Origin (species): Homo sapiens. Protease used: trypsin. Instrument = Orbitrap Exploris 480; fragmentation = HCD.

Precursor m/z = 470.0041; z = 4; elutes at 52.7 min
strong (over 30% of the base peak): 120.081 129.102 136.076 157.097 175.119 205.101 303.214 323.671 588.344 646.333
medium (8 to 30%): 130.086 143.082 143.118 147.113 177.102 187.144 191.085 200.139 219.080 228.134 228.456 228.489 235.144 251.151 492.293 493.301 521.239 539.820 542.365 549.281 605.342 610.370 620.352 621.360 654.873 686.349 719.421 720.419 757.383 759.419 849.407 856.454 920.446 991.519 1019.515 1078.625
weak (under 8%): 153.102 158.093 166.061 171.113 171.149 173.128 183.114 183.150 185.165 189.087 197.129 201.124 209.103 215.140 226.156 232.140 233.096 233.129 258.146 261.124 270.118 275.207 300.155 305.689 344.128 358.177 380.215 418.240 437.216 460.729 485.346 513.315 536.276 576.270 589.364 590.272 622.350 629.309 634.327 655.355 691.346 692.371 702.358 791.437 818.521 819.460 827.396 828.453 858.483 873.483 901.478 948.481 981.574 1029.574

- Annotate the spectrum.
  175.119 y1; 303.214 y2; 418.240 y3; 549.281 y4; 646.333 y5; 323.671 y5²⁺; 759.419 y6; 380.215 y6²⁺; 858.483 y7; 948.481 b8; 1019.515 b9; 158.093 y1-NH3; 629.309 y5-NH3; 702.358 b6-H2O; 235.144 a2; 991.519 a9; 300.155 int VEA; 344.128 int PMD; 136.076 imm Y

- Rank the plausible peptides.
    VYDRVSVEAVLPMDKR: near certain, 98%